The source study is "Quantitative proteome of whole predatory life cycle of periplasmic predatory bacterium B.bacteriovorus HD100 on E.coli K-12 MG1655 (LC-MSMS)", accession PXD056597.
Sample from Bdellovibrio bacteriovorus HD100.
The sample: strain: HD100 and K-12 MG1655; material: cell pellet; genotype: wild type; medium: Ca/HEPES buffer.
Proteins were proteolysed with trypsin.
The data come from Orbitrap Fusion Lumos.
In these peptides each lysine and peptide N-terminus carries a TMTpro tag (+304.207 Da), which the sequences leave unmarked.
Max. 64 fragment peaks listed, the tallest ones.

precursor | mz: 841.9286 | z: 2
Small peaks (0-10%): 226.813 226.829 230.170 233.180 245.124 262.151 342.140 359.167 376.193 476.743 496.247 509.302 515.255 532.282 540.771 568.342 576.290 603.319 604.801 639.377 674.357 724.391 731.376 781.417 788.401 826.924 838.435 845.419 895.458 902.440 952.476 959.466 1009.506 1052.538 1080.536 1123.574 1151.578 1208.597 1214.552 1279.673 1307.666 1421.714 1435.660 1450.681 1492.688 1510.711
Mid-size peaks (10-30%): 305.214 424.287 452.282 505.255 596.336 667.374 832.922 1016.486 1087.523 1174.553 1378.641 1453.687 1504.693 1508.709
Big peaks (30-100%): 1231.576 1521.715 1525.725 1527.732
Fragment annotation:
mz,ion
262.151,y2 +SR
376.193,y3 +N
532.282,y5 +GV
603.319,y6 +A
674.357,y7 +A
731.376,y8 +G
788.401,y9 +G
845.419,y10 +G
902.440,y11 +G
959.466,y12 +G
1016.486,y13 +G
1087.523,y14 +A
1174.553,y15 +S
1231.576,y16 +G
452.282,b1 +F
509.302,b2 +G
596.336,b3 +S
667.374,b4 +A
724.391,b5 +G
781.417,b6 +G
838.435,b7 +G
895.458,b8 +G
952.476,b9 +G
1009.506,b10 +G
1080.536,b11 +A
1151.578,b12 +A
1208.597,b13 +G
1307.666,b14 +V
1421.714,b15 +N
245.124,y2-NH3
359.167,y3-NH3
515.255,y5-NH3
1214.552,y16-NH3
424.287,a1
568.342,a3
639.377,a4
1052.538,a11
1123.574,a12
1279.673,a14
832.922,parent-H2O^2
305.214,whole tag
Likeliest peptide: FGSAGGGGGGAAGVNSR - confident, 99%
Molecular formula: C63[13C]7H112N22[15N]2O24 | Precursor mass error: -1.8 ppm | Cleavages seen: 15 of 16 | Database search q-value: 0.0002 | From protein: Peptide ABC transporter, permease protein (Bd0358, Q6MQU8) | Observed mass: 1681.843 Da | Residues whose order the peaks leave open: S16-R17